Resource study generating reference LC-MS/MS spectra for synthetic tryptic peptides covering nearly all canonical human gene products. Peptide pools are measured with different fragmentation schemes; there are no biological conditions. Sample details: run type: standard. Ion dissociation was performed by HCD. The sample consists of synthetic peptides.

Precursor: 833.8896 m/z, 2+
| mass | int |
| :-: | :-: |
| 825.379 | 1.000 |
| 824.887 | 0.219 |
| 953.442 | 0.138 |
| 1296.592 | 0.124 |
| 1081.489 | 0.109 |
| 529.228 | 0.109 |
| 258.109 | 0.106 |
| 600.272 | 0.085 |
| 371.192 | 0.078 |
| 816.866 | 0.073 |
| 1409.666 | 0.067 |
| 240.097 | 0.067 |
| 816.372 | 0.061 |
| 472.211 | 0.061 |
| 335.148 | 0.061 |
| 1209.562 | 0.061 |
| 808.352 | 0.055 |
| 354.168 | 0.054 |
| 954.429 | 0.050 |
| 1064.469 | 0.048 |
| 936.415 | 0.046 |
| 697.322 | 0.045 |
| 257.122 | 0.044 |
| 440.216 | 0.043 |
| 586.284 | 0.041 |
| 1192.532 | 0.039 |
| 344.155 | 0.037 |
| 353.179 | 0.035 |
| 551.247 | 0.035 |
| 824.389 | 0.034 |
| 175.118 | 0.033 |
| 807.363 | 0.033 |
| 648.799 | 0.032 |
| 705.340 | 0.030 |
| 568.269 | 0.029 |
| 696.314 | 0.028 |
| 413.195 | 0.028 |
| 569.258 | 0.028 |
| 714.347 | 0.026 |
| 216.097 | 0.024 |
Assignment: QELSQQQPQAGHC(cam)R
Reliability: very high
Runners-up: none found
Molecular formula: C66H107N25O24S
Calculated mass: 1665.7642 Da
Precursor error: +0.3 ppm
Matched intensity: 92%
Bonds covered: 11 of 13
Identified fragments:
ion	m/z
y1+	175.12
y2+	335.15
y3+	472.21
y4+	529.23
y5+	600.27
y7+	825.38
y7++	413.20
y8+	953.44
y9+	1081.49
y10+	1209.56
y11+	1296.59
y11++	648.80
y12+	1409.67
y12++	705.34
b2+	258.11
b3+	371.19
b5+	586.28
b6+	714.35
y7-NH3+	808.35
y8-NH3+	936.42
y9-NH3+	1064.47
y10-NH3+	1192.53
b2-H2O+	240.10
b3-H2O+	353.18
b3-NH3+	354.17
b4-H2O+	440.22
b5-H2O+	568.27
b5-NH3+	569.26
b6-NH3+	697.32
b7-H2O+	824.39
precursor-H2O++	824.89
internal SQ	216.10
internal QQ	257.12
internal SQQ	344.16